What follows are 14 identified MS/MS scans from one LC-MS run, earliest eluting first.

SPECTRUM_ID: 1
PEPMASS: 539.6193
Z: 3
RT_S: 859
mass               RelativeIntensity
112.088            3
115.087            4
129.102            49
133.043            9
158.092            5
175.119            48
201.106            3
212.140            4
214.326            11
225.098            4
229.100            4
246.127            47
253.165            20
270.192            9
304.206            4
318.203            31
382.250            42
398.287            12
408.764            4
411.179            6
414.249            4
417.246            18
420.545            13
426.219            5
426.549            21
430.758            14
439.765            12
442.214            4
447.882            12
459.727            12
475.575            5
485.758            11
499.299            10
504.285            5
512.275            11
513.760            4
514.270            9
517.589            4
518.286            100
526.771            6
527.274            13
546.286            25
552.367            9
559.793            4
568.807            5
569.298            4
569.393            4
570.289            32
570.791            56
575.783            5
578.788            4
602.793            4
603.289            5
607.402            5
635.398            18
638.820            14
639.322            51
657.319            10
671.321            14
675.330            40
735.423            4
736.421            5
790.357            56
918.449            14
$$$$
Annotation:
parent-CH4SO+++	518.286
y6	790.357
y1	175.119
y5	675.330
y4	546.286
b2-NH3	253.165
y3	417.246
b6-CH4SO	635.398
y7	918.449
b9-H2O++	527.274
y7++	459.727
b3	398.287
y5-H2O	657.319
b5	552.367
b2	270.192
y1-NH3	158.092
b7++	414.249
imm R-NH3	112.088
Proposed peptide: LRKPGM(ox)KDEELER
Assignment confidence: 0.99

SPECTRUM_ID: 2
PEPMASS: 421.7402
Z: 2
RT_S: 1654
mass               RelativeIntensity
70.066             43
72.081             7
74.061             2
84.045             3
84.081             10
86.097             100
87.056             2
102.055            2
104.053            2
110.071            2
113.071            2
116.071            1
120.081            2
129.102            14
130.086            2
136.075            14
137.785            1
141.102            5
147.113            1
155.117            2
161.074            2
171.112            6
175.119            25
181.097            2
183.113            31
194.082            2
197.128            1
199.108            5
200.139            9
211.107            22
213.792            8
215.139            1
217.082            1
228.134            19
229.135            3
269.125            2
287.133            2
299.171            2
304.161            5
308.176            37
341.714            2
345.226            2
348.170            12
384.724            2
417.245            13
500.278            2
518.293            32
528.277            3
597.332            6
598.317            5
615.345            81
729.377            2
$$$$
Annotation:
imm L/I	86.097
y5	615.345
imm P	70.066
y5++	308.176
y4	518.293
y1	175.119
b2-NH3	211.107
b2	228.134
y3	417.245
a2	200.139
internal PT-CO	171.112
y5-H2O	597.332
internal PT	199.108
y2	304.161
y5-NH3	598.317
imm E-H2O	84.045
imm T	74.061
y2-NH3	287.133
internal PT-H2O	181.097
y5-H2O++	299.171
y4-H2O	500.278
imm N	87.056
imm E	102.055
internal TI	215.139
internal TI-H2O	197.128
Proposed peptide: LNPTIER
Assignment confidence: 0.99

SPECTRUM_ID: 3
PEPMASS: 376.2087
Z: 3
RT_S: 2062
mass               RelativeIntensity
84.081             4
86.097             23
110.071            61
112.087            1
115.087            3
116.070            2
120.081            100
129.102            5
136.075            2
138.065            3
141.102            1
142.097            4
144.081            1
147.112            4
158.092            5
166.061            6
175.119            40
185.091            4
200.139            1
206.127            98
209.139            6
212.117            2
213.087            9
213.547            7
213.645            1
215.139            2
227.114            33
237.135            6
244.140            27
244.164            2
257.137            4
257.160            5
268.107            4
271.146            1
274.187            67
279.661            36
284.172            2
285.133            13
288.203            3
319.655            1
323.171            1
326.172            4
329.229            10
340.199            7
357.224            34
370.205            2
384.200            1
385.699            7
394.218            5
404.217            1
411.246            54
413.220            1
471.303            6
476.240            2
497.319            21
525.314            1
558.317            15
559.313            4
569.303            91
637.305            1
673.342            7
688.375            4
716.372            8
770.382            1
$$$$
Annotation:
imm F	120.081
y3++	206.127
b5	569.303
y2	274.187
imm H	110.071
y3	411.246
y1	175.119
y4++	279.661
b3	357.224
b2-NH3	227.114
b2	244.140
imm L/I	86.097
y4	558.317
internal FH	285.133
a3	329.229
internal PD	213.087
b6	716.372
y5	673.342
b3-NH3	340.199
y6++	385.699
internal HV-CO	209.139
internal HV	237.135
y1-NH3	158.092
y3-NH3	394.218
y2-NH3	257.160
internal PD-CO	185.091
a6	688.375
internal LPD	326.172
internal FH-CO	257.137
parent-H2O+++	370.205
y4-NH3++	271.146
internal FHV	384.200
imm R-NH3	112.087
Proposed peptide: SRLPDFHVR
Assignment confidence: 0.99

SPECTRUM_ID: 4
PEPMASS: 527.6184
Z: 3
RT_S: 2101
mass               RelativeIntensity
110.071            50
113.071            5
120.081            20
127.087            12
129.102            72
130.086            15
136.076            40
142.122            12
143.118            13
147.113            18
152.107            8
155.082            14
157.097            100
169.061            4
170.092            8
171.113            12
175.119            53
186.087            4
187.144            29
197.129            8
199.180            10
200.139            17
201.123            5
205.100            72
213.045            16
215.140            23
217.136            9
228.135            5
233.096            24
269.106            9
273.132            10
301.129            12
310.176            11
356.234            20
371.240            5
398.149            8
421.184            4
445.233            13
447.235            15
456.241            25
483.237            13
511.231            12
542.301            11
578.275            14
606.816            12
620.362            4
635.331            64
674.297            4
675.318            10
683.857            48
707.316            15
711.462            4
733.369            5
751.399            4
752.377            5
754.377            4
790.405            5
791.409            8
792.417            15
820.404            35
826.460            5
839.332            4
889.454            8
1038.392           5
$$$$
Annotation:
y11++	635.331
y1	175.119
y12++	683.857
a2	187.144
y12+++	456.241
b2	215.140
y6++	356.234
y10++	606.816
y9++	542.301
b2-H2O	197.129
y3	371.240
y6	711.462
Proposed peptide: LTPGEQEDLARPVR
Assignment confidence: 0.99

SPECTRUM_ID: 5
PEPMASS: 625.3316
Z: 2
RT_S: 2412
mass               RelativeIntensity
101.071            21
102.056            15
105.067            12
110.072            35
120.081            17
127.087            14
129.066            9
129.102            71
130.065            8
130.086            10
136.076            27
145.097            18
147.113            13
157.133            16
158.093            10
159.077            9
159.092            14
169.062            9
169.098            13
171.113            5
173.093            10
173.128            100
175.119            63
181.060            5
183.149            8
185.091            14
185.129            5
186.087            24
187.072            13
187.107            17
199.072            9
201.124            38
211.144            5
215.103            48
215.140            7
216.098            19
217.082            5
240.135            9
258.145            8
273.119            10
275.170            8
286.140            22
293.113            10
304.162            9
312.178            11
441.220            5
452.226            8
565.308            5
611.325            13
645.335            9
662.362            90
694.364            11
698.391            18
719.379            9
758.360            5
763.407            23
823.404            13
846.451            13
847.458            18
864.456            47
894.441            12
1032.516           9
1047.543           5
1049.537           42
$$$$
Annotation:
a2	173.128
y5	662.362
y1	175.119
y7	864.456
y9	1049.537
b2	201.124
imm Y	136.076
internal GQ	186.087
y6	763.407
imm Q	101.071
y7-H2O	846.451
y1-NH3	158.093
y5-NH3	645.335
y9-NH3	1032.516
b3-H2O	240.135
internal PL-CO	183.149
y3	452.226
b3	258.145
y4	565.308
internal LG	171.113
internal PL	211.144
Proposed peptide: SLGQTTPLYNR
Assignment confidence: 0.99

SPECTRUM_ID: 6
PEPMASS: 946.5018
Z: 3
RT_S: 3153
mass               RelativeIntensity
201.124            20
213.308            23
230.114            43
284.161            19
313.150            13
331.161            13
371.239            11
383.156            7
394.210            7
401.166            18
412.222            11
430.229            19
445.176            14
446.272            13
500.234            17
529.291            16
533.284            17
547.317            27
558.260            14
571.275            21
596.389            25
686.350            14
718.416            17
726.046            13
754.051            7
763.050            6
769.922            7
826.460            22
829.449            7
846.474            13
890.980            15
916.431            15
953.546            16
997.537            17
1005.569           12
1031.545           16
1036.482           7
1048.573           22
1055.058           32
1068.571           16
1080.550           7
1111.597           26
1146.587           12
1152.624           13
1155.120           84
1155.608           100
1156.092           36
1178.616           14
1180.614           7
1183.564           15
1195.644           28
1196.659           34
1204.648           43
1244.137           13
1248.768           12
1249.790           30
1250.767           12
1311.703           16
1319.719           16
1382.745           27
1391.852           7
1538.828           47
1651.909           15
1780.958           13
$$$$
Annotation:
y22++	1155.120
y15	1538.828
internal TQ	230.114
y23++	1204.648
y11	1196.659
y20++	1055.058
y23-H2O++	1195.644
y13	1382.745
y21++	1111.597
y5	596.389
y16++	826.460
b2	201.124
b3-H2O	284.161
b4	430.229
y19++	997.537
y10	1068.571
b5	529.291
y12	1311.703
y9	953.546
y17++	890.980
y16	1651.909
internal TTQ-H2O	313.150
internal TTQ	331.161
y17	1780.958
y22-NH3++	1146.587
y3	371.239
b4-H2O	412.222
y15++	769.922
Proposed peptide: VTTQVSLDNVEIGVADKDQASAPKPVR
Assignment confidence: 0.99

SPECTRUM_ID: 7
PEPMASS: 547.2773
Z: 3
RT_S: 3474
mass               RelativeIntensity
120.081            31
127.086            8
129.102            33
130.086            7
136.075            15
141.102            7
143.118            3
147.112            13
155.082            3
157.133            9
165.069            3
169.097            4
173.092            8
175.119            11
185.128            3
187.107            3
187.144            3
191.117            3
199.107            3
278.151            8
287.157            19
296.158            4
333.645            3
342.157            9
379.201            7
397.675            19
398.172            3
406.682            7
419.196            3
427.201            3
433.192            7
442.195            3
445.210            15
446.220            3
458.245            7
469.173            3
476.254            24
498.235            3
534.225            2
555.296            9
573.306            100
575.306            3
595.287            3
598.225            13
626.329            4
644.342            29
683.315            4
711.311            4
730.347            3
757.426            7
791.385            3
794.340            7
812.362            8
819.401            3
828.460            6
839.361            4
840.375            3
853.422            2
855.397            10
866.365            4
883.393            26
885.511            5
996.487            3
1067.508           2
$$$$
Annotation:
b5	573.306
imm F	120.081
y7	883.393
y1	175.119
b5-H2O	555.296
y6	812.362
y6++	406.682
b7	757.426
b8	828.460
y7-NH3	866.365
y6-NH3++	398.172
y7++	442.195
y9	1067.508
Proposed peptide: C(cam)SLLVIAAIGC(cam)C(cam)FR
Assignment confidence: 0.85
Other candidates: another sequence or form 0.15

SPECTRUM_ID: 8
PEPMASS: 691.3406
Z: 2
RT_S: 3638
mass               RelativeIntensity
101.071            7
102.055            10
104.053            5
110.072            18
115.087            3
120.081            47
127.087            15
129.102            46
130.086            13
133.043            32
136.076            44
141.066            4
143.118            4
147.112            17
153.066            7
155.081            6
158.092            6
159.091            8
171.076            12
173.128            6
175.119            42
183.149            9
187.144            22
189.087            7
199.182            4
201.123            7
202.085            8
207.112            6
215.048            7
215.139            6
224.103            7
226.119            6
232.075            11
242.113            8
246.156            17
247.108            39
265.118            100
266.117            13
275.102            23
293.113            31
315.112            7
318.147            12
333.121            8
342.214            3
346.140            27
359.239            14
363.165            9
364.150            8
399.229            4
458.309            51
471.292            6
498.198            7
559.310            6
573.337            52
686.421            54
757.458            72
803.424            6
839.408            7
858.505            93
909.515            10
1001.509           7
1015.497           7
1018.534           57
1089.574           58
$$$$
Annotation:
a2	265.118
y8	858.505
y7	757.458
y10	1089.574
y9	1018.534
y6	686.421
y5	573.337
y4	458.309
imm Y	136.076
y1	175.119
imm C(cam)	133.043
b2	293.113
b3-H2O	346.140
b2-H2O	275.102
y2	246.156
y3	359.239
internal AC(cam)	232.075
a1	102.055
internal AC(cam)T	333.121
b3	364.150
y9-NH3	1001.509
internal AC(cam)T-H2O	315.112
y1-NH3	158.092
y3-NH3	342.214
Proposed peptide: EYAC(cam)TAIDVIAR
Assignment confidence: 0.99

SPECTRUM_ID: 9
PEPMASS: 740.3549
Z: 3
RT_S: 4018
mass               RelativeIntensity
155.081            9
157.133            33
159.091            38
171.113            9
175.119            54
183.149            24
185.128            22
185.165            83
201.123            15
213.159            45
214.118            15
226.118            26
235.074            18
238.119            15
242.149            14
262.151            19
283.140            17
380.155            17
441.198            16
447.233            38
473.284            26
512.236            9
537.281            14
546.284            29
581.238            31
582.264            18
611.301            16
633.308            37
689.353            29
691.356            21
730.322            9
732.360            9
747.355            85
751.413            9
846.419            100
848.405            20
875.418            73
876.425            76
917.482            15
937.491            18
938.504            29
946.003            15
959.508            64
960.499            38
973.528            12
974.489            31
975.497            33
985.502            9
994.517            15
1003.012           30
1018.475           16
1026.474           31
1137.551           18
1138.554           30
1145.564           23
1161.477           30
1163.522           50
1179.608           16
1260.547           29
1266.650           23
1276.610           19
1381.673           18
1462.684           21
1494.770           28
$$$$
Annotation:
y1	175.119
y10	1163.522
imm W	159.091
a2	157.133
y9	1026.474
b2	185.128
y12	1462.684
y11	1276.610
y10++	582.264
y5	537.281
b3	242.149
y7	751.413
Proposed peptide: LAGGGSGGSIWLHC(cam)DTITGFGR
Assignment confidence: 0.90

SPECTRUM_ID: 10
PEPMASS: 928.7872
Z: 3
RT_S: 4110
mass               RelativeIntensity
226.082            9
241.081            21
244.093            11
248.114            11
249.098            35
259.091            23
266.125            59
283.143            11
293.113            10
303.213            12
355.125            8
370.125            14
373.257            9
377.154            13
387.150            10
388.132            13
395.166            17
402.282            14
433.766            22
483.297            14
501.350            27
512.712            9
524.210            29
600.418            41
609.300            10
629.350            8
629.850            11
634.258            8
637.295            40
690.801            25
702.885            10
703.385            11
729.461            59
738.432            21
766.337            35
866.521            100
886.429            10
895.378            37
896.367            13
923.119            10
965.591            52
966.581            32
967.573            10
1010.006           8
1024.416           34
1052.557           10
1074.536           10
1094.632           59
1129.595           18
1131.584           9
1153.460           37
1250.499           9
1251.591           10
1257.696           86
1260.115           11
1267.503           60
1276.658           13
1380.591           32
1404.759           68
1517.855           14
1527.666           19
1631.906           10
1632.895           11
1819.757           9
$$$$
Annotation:
y7	866.521
y10	1257.696
y11	1404.759
b10	1267.503
y6	729.461
y9	1094.632
b2	266.125
y8	965.591
y5	600.418
b5	637.295
b7	895.378
b9	1153.460
b2-NH3	249.098
b6	766.337
b8	1024.416
b11	1380.591
b4	524.210
y4	501.350
b11++	690.801
internal EE	259.091
y7++	433.766
internal EE-H2O	241.081
b12	1527.666
b3	395.166
y3	402.282
y8++	483.297
y12	1517.855
internal EEE-H2O	370.125
internal EEE	388.132
b3-H2O	377.154
y2	303.213
y11++ isotope	703.385
y10++ isotope	629.850
b2-H2O	248.114
internal EN	244.093
y20++	1260.115
internal YE	293.113
a5	609.300
parent-NH3+++	923.119
internal QEE	387.150
y11++	702.885
y17++	1074.536
y20-NH3++	1251.591
y13	1631.906
internal EN-H2O	226.082
b8++	512.712
b14	1819.757
y10++	629.350
b10++	634.258
y16++	1010.006
Proposed peptide: HQEEIEEEENLFYEVHEVVVRK
Assignment confidence: 0.99

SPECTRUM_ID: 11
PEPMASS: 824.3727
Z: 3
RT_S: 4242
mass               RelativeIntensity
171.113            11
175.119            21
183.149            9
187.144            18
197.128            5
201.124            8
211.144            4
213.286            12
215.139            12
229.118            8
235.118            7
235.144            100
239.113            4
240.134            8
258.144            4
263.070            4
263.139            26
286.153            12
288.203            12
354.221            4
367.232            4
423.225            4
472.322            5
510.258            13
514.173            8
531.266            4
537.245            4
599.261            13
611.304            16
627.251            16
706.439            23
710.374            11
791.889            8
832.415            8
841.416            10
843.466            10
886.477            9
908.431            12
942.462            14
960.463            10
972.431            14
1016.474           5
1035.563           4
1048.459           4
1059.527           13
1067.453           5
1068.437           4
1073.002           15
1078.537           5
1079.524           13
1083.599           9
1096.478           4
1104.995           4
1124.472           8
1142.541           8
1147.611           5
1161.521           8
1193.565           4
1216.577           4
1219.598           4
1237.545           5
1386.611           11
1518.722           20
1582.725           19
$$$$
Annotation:
a2	235.144
b2	263.139
y14	1582.725
y5	611.304
y19-CH4SO++	1073.002
y8	972.431
y4	510.258
y8-CH4SO	908.431
b12	1386.611
y6	710.374
internal DC(cam)TH	514.173
y10	1142.541
y10-CH4SO	1078.537
y11-CH4SO	1193.565
y3	423.225
y2-H2O	258.144
y18++	1048.459
y19-NH3++	1096.478
y19++	1104.995
Proposed peptide: YVLDC(cam)THPVEDGIM(ox)DVTSFEK
Assignment confidence: 0.99

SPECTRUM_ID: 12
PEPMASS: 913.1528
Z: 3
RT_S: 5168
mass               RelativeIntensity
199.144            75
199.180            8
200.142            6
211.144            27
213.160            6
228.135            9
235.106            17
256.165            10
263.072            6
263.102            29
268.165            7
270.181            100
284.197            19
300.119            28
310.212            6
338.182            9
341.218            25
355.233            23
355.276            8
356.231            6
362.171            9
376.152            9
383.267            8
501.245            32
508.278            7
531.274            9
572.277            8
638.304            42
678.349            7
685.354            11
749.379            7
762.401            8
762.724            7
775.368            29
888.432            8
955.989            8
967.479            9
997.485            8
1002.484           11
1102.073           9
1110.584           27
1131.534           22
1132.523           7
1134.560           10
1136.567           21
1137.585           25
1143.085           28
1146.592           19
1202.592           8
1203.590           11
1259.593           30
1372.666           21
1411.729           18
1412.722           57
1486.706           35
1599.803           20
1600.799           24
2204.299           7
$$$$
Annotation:
b3	270.181
b2	199.144
y4	638.304
y11	1486.706
y3	501.245
y9	1259.593
y5	775.368
internal PI	211.144
internal LLN	341.218
y12 isotope	1600.799
internal VAIA	355.233
y8	1131.534
y10	1372.666
y12	1599.803
internal VAI	284.197
internal PIVM(ox)DL	685.354
y7	1002.484
internal AIA	256.165
internal M(ox)DL	376.152
y2	338.182
internal LN	228.135
b4	383.267
internal PIVM(ox)D	572.277
internal PIV	310.212
internal M(ox)D	263.072
internal IV	213.160
Proposed peptide: VVAIAPIVM(ox)DLLNLQENLHHYYR
Assignment confidence: 0.99

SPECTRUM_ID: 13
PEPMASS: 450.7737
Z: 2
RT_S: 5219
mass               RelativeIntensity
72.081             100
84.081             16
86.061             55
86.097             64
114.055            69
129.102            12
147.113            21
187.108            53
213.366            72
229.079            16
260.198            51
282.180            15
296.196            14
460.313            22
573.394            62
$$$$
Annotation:
imm V	72.081
b1	114.055
imm L/I	86.097
y5	573.394
a1	86.061
y2	260.198
y4	460.313
y1	147.113
b2	229.079
imm K-NH3	84.081
y1-H2O	129.102
Proposed peptide: (ac)-ADVLSILK
Assignment confidence: 0.99

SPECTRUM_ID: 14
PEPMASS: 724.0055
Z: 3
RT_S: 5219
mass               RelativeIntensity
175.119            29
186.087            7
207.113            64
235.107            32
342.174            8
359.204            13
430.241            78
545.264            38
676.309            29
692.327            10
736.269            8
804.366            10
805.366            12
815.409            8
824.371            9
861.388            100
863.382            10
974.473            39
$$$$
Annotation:
y8	861.388
y4	430.241
a2	207.113
y9	974.473
y5	545.264
b2	235.107
y1	175.119
y6	676.309
y3	359.204
y7	804.366
b6	692.327
y3-NH3	342.174
internal GQ	186.087
Proposed peptide: SFIDTQMMEILGQMDAPSR
Assignment confidence: 0.99

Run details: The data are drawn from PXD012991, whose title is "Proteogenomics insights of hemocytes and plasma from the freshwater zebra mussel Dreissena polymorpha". Taxon: Dreissena polymorpha. Proteogenomic study of zebra mussel hemolymph combining RNA-seq-derived protein databases with shotgun proteomics to discover immune proteins in hemocytes and plasma. Four hemolymph-derived protein samples were analysed. Enzyme: trypsin. Measurements were performed with Q Exactive as the instrument.